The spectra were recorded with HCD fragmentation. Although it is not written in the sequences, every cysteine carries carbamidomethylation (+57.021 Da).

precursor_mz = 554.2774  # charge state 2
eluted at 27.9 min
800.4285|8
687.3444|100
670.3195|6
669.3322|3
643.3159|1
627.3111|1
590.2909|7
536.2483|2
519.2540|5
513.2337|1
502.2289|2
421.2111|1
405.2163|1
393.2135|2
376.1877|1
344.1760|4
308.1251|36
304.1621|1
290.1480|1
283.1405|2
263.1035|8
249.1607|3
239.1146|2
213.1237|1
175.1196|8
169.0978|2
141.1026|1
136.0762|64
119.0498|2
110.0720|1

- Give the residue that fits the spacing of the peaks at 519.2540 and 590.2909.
  Gap of 71.0369 observed, consistent with residue mass 71.0371 for alanine (A).

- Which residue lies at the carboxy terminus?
  Residue: arginine (R).

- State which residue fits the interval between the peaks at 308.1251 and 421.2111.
  With a residue mass of 113.0841, leucine or isoleucine (L/I) matches the gap of 113.0860.

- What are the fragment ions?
  175.1196 y1, 304.1621 y2, 519.2540 y4, 590.2909 y5, 687.3444 y6, 344.1760 y6++, 800.4285 y7, 308.1251 b3, 421.2111 b4, 502.2289 y4-NH3, 669.3322 y6-H2O, 670.3195 y6-NH3, 393.2135 a4, 141.1026 internal PA-CO, 169.0978 internal PA, 283.1405 internal PAN, 513.2337 internal PANTE, 136.0762 immonium Y

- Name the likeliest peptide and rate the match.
  SGYLPANTER, probability 99%

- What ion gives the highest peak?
  m/z 687.3444: y6, the last 6 residues (PANTER), charge 1+.